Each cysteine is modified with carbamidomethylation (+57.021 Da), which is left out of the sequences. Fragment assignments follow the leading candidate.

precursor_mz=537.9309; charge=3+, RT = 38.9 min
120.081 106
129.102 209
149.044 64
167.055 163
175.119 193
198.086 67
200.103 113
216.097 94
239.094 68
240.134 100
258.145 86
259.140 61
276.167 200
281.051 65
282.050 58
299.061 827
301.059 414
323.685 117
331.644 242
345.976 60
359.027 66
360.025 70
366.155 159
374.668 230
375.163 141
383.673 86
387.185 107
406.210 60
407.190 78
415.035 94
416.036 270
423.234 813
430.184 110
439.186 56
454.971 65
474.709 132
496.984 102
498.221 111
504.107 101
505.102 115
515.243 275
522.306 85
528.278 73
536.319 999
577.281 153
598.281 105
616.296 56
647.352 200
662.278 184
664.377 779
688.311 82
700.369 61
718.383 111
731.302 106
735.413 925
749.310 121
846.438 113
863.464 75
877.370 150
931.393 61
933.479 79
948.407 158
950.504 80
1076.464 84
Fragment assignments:
- imm F, 120.08
- y1, 175.12
- SQ-18 internal, 198.09
- QA internal, 200.10
- SQ internal, 216.10
- b2-18, 240.13
- b2, 258.15
- y2-17, 259.14
- y2, 276.17
- y5-18^2, 323.69
- b5^2, 331.64
- b6-18^2, 366.16
- b6^2, 375.16
- b3, 387.19
- y3-17, 406.21
- y3, 423.23
- b7-18^2, 430.18
- b7^2, 439.19
- b8^2, 474.71
- b4-17, 498.22
- b4, 515.24
- y4, 536.32
- b5-64, 598.28
- y5-17, 647.35
- b5, 662.28
- y5, 664.38
- y6-17, 718.38
- b6-18, 731.30
- y6, 735.41
- b6, 749.31
- y7-17, 846.44
- y7, 863.46
- b7, 877.37
- y8-17, 933.48
- b8, 948.41
- y8, 950.50
- b9, 1076.46
Call: KEEQM(+15.99)SQAQLFTR - near certain
PTMs: oxidation on M5
Calculated mass: 1610.7723 Da
Explained intensity: 67%
Protein's organism: Homo sapiens
Precursor neutral mass: 1610.771 Da

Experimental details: The sample analysed here came from Homo sapiens. Fragmentation | HCD.